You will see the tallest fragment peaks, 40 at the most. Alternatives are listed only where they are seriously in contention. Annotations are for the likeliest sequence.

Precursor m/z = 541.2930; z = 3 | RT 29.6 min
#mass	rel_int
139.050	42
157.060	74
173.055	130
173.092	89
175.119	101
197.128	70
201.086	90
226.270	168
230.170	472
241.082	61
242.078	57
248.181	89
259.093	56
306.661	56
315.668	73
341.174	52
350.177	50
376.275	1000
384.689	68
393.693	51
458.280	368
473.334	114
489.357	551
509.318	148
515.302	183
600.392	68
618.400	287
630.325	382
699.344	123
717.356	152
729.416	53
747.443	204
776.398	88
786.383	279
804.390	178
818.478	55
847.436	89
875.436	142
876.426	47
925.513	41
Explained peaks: y1+ at 376.275 | y2+ at 489.357 | y3+ at 618.400 | y4+ at 747.443 | y5+ at 818.478 | b1+ at 458.280 | b2+ at 515.302 | b3+ at 630.325 | b3++ at 315.668 | b4+ at 717.356 | b5+ at 804.390 | b6+ at 875.436 | y3-H2O+ at 600.392 | b3-H2O++ at 306.661 | b4-H2O+ at 699.344 | b4-H2O++ at 350.177 | b5-H2O+ at 786.383 | b5-H2O++ at 393.693 | a5+ at 776.398 | a6+ at 847.436 | internal GD at 173.055 | internal AE-CO at 173.092 | internal AE at 201.086 | internal EE-H2O at 241.082 | internal EE at 259.093 | cleaved tag at 230.170
Suggested sequence: (tmt)-K(succ)GDSSAEELK(tmt) (high, 90%)
Molecular formula: C63[13C]8H118N14[15N]2O26
Theoretical neutral mass: 1620.8612 Da
Precursor mass error: -2.5 ppm
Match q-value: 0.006
From protein: Large ribosomal subunit protein eL13 (RPL13, P26373)
Organism: Homo sapiens
Precursor neutral mass: 1620.857 Da
Stretches of unproven order: none

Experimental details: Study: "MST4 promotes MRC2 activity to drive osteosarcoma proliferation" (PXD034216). Sample from Homo sapiens. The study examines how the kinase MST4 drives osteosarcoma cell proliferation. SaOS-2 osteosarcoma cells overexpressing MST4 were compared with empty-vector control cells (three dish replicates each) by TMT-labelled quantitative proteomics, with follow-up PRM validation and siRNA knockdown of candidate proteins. The sample: strain: SaOS-2; material: osteosarcoma cells; tmt mix: MST4 overexpression and empty vector control, three replicates each. The digest was prepared with trypsin. Mass spectrometer: Orbitrap Fusion. Fragmentation method: HCD.